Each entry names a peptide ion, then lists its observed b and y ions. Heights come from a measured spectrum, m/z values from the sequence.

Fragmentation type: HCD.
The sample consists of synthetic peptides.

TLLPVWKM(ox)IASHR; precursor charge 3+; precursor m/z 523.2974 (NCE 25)
<peaks>
175.119 / 0.01 <y1>
215.139 / 0.36 <b2>
328.223 / 0.09 <b3>
399.210 / 0.03 <y3>
470.247 / 0.03 <y4>
522.774 / 0.06 <y8 2+>
572.308 / 0.03 <y9 2+>
583.331 / 0.02 <y5>
620.835 / 1.00 <y10 2+>
677.377 / 0.48 <y11 2+>
730.366 / 0.02 <y6>
733.919 / 0.02 <y12 2+>
1044.541 / 0.01 <y8>
</peaks>

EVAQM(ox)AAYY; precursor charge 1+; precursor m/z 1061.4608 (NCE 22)
<peaks>
428.214 / 0.05 <b4>
575.249 / 0.21 <b5>
634.254 / 0.15 <y5>
646.286 / 0.37 <b6>
717.324 / 0.90 <b7>
762.313 / 0.14 <y6>
833.350 / 0.11 <y7>
880.387 / 1.00 <b8>
</peaks>

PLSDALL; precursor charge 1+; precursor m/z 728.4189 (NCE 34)
<peaks>
211.144 / 0.45 <b2>
245.186 / 0.08 <y2>
298.176 / 0.37 <b3>
413.203 / 0.77 <b4>
484.240 / 1.00 <b5>
597.324 / 0.38 <b6>
</peaks>

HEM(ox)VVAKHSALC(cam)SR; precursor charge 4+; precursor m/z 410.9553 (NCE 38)
<peaks>
175.119 / 0.39 <y1>
207.576 / 0.13 <b3 2+>
262.151 / 0.33 <y2>
267.109 / 0.73 <b2>
268.136 / 0.03 <y4 2+>
316.829 / 0.06 <b8 3+>
406.210 / 0.03 <b7 2+>
414.144 / 0.44 <b3>
415.701 / 0.33 <y7 2+>
422.182 / 1.00 <y3>
474.740 / 0.03 <b8 2+>
479.748 / 0.05 <y8 2+>
513.213 / 0.46 <b4>
515.267 / 0.03 <y9 2+>
535.266 / 0.60 <y4>
553.774 / 0.03 <b10 2+>
606.303 / 0.43 <y5>
612.281 / 0.09 <b5>
683.318 / 0.06 <b6>
693.335 / 0.89 <y6>
811.413 / 0.02 <b7>
830.394 / 0.37 <y7>
</peaks>

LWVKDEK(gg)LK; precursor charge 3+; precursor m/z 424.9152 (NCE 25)
<peaks>
147.113 / 0.06 <y1>
260.197 / 0.04 <y2>
300.171 / 0.15 <b2>
437.753 / 0.25 <y6 2+>
487.287 / 0.95 <y7 2+>
502.335 / 0.04 <y3>
580.327 / 1.00 <y8 2+>
631.377 / 0.04 <y4>
746.404 / 0.21 <y5>
874.499 / 0.12 <y6>
973.568 / 0.02 <y7>
1013.541 / 0.01 <b7>
</peaks>

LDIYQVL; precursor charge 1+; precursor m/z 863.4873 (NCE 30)
<peaks>
132.102 / 0.14 <y1>
229.118 / 0.37 <b2>
231.170 / 0.03 <y2>
342.202 / 1.00 <b3>
359.229 / 0.09 <y3>
505.266 / 0.32 <b4>
522.292 / 0.14 <y4>
633.324 / 0.27 <b5>
732.393 / 0.11 <b6>
</peaks>

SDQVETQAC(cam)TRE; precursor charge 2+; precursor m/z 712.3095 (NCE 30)
<peaks>
203.066 / 0.15 <b2>
331.125 / 0.63 <b3>
430.193 / 0.21 <b4>
559.236 / 0.05 <b5>
660.284 / 0.03 <b6>
764.336 / 0.40 <y6>
865.383 / 0.70 <y7>
994.426 / 1.00 <y8>
1093.494 / 0.33 <y9>
</peaks>

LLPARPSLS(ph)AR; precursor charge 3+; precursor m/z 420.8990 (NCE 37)
<peaks>
175.119 / 1.00 <y1>
227.175 / 0.29 <b2>
246.156 / 0.39 <y2>
413.154 / 0.03 <y3>
</peaks>